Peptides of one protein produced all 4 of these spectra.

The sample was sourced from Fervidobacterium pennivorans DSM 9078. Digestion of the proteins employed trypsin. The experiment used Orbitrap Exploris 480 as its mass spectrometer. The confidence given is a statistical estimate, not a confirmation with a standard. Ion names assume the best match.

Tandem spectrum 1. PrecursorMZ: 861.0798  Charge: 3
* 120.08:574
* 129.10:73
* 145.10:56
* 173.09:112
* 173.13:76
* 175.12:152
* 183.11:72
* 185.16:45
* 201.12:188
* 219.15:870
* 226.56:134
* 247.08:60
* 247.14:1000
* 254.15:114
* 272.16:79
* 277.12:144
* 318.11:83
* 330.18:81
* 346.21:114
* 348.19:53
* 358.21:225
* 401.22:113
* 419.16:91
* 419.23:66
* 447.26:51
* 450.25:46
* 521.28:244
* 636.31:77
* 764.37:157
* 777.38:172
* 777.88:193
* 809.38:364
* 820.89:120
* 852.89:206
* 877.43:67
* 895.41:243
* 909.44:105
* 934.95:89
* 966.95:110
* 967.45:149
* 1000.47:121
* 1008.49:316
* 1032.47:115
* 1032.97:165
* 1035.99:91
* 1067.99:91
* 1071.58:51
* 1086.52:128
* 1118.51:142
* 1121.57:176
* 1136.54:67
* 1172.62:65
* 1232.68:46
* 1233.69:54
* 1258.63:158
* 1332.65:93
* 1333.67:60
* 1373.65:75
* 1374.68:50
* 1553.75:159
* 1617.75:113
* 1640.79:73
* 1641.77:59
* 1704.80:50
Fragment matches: {"b(2)": 247.14, "a(2)": 219.15, "immonium F": 120.08, "y(13)^2": 809.38, "y(8)": 1008.49, "y(4)": 521.28, "y(7)": 895.41, "y(14)^2": 852.89, "y(13)-64^2+i": 777.88, "int(VT)": 201.12, "y(9)": 1121.57, "y(13)-64^2": 777.38, "y(17)^2+i": 1032.97, "y(13)-64": 1553.75, "y(10)": 1258.63, "b(7)": 764.37, "y(1)": 175.12, "y(16)^2+i": 967.45, "y(19)^2": 1118.51, "y(17)-64^2": 1000.47, "y(14)-64^2": 820.89, "y(17)^2": 1032.47, "b(3)": 346.21, "int(VTA-18)": 254.15, "y(13)": 1617.75, "int(TA)": 173.09, "y(16)^2": 966.95, "b(16)^2": 909.44, "y(18)-64^2": 1035.99, "int(TAMD)": 419.16, "y(18)^2": 1067.99, "y(16)-64^2": 934.95, "int(AMD)": 318.11, "int(FVT-18)": 330.18, "int(VTA)": 272.16, "y(5)": 636.31, "int(VT-28)": 173.13, "y(11)": 1373.65, "y(14)-64": 1640.79, "int(VT-18)": 183.11, "int(FVTA)": 419.23, "int(TA-28)": 145.10, "int(FVT)": 348.19, "b(4)": 447.26, "y(3)": 450.25}
Ranked matches:
  VFVTAMDISPM[Oxidation]DHLLMQDAFQR | 99%

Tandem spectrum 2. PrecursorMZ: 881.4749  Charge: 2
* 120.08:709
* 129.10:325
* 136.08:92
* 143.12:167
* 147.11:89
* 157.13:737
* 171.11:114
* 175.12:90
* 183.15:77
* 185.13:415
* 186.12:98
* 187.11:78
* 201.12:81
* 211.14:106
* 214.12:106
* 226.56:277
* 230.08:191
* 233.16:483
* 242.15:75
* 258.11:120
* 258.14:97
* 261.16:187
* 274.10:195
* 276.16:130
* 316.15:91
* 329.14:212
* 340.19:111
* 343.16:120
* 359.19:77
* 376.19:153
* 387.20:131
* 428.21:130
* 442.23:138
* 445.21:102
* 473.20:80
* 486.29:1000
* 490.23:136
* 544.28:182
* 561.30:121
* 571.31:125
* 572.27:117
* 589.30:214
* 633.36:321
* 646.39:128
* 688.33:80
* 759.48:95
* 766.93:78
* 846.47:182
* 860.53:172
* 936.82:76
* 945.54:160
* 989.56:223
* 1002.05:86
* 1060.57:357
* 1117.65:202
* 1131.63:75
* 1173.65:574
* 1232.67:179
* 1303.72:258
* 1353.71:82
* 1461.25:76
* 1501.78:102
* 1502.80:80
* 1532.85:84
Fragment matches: {"y(4)": 486.29, "immonium F": 120.08, "y(10)": 1173.65, "a(2)": 233.16, "y(9)": 1060.57, "y(1)-18": 129.10, "y(5)": 633.36, "b(5)": 589.30, "int(DNV)": 329.14, "int(DN)": 230.08, "b(2)": 261.16, "y(7)": 846.47, "y(8)": 945.54, "b(3)": 376.19, "int(LDNV)": 442.23, "b(4)": 490.23, "int(DVNV)": 428.21, "y(2)": 276.16, "a(5)": 561.30, "int(LDN)": 343.16, "b(5)-17": 572.27, "int(PLE)": 340.19, "int(NV)": 214.12, "int(PL)": 211.14, "y(13)": 1501.78, "int(NV-28)": 186.12, "y(2)-18": 258.14, "y(1)": 147.11, "b(4)-17": 473.20, "int(PL-28)": 183.15}
Ranked matches:
  FLDNVIDVNVFPLEK | 99%

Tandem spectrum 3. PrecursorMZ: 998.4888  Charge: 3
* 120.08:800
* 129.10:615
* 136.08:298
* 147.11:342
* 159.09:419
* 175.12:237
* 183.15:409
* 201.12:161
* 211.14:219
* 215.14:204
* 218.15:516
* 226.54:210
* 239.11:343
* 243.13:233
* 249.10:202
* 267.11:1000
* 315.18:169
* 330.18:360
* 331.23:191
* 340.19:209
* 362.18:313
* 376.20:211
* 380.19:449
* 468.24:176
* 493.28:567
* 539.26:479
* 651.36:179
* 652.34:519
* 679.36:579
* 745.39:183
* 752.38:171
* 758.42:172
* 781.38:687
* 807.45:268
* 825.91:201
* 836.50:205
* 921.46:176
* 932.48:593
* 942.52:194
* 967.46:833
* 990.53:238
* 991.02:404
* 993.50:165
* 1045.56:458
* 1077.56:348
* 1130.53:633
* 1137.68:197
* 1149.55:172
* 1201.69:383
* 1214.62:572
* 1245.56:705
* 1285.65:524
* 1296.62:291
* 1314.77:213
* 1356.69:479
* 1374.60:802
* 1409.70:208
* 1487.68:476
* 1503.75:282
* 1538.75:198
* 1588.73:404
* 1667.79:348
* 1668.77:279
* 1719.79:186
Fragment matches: {"b(2)": 267.11, "y(7)": 967.46, "y(10)": 1374.60, "y(9)": 1245.56, "y(6)": 781.38, "y(8)": 1130.53, "b(15)^2": 932.48, "b(5)": 679.36, "b(4)": 493.28, "y(5)": 652.34, "y(4)": 539.26, "y(11)": 1487.68, "b(3)": 380.19, "immonium W": 159.09, "int(PI-28)": 183.15, "y(12)": 1588.73, "a(2)": 239.11, "b(3)-18": 362.18, "immonium Y": 136.08, "b(6)": 807.45, "y(1)": 175.12, "int(EL)": 243.13, "int(PI)": 211.14, "y(3)": 376.20, "int(PIE)": 340.19, "int(TL)": 215.14, "b(2)-18": 249.10, "a(5)": 651.36, "int(PIEQ)": 468.24, "y(18)-17^2": 1149.55, "int(WK)": 315.18}
Ranked matches:
  HELLWKPIEQMTLEDYWEIYNSR | 99%

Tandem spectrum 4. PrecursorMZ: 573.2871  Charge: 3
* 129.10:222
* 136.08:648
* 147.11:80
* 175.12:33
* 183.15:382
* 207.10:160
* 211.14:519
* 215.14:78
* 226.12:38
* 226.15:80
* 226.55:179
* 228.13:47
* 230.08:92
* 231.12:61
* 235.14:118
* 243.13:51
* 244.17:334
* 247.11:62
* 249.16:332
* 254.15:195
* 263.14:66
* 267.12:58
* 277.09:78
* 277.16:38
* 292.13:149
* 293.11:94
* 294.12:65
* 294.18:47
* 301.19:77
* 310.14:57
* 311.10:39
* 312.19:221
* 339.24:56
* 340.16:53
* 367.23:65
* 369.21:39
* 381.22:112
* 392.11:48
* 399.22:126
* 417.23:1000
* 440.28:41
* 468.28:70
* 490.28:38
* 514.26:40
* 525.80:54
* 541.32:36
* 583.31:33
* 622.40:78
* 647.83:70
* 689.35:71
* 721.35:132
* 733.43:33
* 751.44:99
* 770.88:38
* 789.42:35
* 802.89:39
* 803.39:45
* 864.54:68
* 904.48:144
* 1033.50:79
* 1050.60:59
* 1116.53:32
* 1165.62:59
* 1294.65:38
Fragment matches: {"immonium Y": 136.08, "y(2)": 244.17, "a(2)": 249.16, "y(1)-18": 129.10, "y(12)^2": 721.35, "y(3)": 381.22, "y(6)": 751.44, "y(2)-18": 226.15, "y(1)": 147.11, "y(5)": 622.40, "y(12)-64^2": 689.35, "y(11)^2": 647.83, "y(7)": 864.54, "y(10)": 1165.62, "y(9)": 1050.60, "y(9)^2": 525.80, "int(M[Oxidation]ED)": 392.11, "y(13)^2+i": 803.39, "y(13)^2": 802.89, "b(2)": 277.16, "y(13)-64^2": 770.88, "y(11)": 1294.65, "y(6)-18": 733.43, "y(10)^2": 583.31}
Ranked matches:
  LYM[Oxidation]EDGEIELKHPK | 99%

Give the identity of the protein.
Vitamin B12-dependent ribonucleotide reductase (Ferpe_0850, H9UBS3).

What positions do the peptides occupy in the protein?
HELLWKPIEQMTLEDYWEIYNSR (112-134), LYMEDGEIELKHPK (266-279), FLDNVIDVNVFPLEK (373-387), VFVTAMDISPMDHLLMQDAFQR (577-598).

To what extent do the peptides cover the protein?
The peptides cover 74 of the 844 residues, i.e. 9%.